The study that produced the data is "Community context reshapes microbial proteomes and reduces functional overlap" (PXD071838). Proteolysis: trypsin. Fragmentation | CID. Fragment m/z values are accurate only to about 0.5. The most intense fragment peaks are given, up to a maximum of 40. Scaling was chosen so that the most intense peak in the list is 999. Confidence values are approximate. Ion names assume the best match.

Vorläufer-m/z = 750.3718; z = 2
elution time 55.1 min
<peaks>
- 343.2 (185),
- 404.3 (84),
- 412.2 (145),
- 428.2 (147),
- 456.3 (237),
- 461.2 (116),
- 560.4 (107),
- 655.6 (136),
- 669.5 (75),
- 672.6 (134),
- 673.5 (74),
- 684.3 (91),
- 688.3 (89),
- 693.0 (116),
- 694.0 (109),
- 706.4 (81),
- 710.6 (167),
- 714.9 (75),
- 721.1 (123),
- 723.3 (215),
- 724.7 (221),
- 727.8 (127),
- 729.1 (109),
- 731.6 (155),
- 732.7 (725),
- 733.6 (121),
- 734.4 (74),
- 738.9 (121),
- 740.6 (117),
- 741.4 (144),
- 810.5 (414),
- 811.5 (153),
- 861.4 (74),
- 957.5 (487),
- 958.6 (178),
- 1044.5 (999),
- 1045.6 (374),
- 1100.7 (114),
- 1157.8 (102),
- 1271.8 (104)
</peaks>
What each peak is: 461.2 = y4+ | 560.4 = y5+ +V | 723.3 = y6+ +Y | 810.5 = y7+ +S | 957.5 = y8+ +F | 1044.5 = y9+ +S | 1157.8 = y10+ +I | 1271.8 = y11+ +N | 343.2 = b3+ +IDN | 456.3 = b4+ +I | 706.4 = y6-NH3+ | 428.2 = a4+ | 741.4 = prec-H2O++ | 811.5 = y7+ isotope | 958.6 = y8+ isotope | 1045.6 = y9+ isotope
Candidate peptides:
  IDNISFSYVEGQK (0.99)
Modified residues: none; Error: -0.9 ppm; Share of listed intensity explained: 54%; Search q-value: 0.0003; Taxon: Butyrivibrio fibrisolvens; Neutral mass: 1498.729 Da